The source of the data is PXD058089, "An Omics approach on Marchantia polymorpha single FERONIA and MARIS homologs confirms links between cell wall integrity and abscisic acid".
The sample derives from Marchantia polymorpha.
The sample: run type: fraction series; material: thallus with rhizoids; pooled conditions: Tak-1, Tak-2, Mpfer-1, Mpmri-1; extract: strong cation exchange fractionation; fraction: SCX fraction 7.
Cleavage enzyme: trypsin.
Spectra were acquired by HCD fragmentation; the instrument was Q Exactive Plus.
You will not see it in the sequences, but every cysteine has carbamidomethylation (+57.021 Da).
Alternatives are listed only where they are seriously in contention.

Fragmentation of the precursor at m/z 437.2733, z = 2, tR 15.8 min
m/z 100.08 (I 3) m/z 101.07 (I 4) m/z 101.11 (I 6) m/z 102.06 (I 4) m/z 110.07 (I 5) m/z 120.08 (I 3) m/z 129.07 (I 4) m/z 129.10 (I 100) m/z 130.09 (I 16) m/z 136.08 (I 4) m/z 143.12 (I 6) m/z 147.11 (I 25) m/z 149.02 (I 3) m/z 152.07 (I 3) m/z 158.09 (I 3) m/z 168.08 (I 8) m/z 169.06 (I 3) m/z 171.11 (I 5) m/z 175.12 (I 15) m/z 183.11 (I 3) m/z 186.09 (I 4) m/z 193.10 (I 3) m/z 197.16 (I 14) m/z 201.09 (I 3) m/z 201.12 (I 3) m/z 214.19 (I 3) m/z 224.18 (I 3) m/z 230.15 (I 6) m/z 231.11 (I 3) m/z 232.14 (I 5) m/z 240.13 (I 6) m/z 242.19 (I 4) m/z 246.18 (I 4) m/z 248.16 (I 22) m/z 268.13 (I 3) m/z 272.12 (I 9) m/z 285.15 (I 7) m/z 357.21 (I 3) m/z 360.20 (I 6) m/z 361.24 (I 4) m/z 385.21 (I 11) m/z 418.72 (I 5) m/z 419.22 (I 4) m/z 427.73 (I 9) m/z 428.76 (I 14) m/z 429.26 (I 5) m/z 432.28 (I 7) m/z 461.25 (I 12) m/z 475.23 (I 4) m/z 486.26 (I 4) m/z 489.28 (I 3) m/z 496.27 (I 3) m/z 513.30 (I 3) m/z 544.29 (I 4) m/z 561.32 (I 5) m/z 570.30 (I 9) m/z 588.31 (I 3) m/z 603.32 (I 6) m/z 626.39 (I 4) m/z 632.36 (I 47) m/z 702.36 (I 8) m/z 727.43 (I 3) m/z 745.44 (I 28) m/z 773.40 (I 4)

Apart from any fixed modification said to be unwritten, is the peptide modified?
No, none.

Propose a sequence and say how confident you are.
KIAEAITK
Confidence: very strong
Could also be: none

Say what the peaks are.
a1 101.11, imm(E) 102.06, y1-H2O 129.10, y1-NH3 130.09, y1 147.11, a2 214.19, b2-H2O 224.18, y2-H2O 230.15, b2 242.19, y2 248.16, internal AEA 272.12, y3 361.24, internal IAEA 385.21, y4 432.28, b5-NH3 496.27, b5 513.30, y5 561.32, b6 626.39, y6 632.36, b7 727.43, y7 745.44

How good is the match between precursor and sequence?
Taking 437.2738 as the calculated m/z, the error equals -1.2 ppm.

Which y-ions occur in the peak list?
y1, y2, y3, y4, y5, y6 and y7.